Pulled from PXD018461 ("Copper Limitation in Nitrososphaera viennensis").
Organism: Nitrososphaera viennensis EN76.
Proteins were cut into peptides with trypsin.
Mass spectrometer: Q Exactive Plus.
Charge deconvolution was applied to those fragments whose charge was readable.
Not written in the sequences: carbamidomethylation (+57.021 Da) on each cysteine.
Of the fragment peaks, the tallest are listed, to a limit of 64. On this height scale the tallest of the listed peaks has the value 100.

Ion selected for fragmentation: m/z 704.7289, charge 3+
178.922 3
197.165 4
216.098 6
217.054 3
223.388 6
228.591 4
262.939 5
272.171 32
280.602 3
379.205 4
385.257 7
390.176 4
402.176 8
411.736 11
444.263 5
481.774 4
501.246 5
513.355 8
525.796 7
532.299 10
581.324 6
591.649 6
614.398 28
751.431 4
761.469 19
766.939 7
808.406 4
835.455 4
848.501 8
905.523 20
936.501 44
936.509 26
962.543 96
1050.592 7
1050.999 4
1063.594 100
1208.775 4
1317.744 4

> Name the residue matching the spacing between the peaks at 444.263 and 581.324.
gap=137.061; residue=histidine (H); residue mass=137.059

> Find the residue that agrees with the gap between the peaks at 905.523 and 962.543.
The distance between the peaks is 57.020, which fits the residue mass of glycine (G), 57.021.

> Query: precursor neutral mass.
Take the m/z, subtract 1.00728, multiply what remains by 3, and you get 2111.165 Da.

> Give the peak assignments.
272.171 -> y2, 385.257 -> y3, 513.355 -> y4, 614.398 -> y5, 761.469 -> y6, 848.501 -> y7, 905.523 -> y8, 962.543 -> y9, 481.774 -> y9++, 1063.594 -> y10, 532.299 -> y10++, 444.263 -> b4, 581.324 -> b5, 751.431 -> b7, 411.736 -> b8++, 936.509 -> b9, 216.098 -> int. TGG

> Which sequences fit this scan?
KIAMHGLANITGGSFTKLPR
Confidence in the match: 0.99

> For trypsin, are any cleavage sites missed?
The chain stayed uncut after K1 and K17, which makes 2.

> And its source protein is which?
Phosphoribosylformylglycinamidine cyclo-ligase (purM, A0A060HQ82), residues 244 to 263.

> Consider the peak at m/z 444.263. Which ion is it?
The ion observed at m/z 444.263 is b4. It represents the first 4 residues (KIAM), charge 1+.

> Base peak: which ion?
You are looking at y10 at m/z 1063.594, which corresponds to the last 10 residues (TGGSFTKLPR), charge 1+.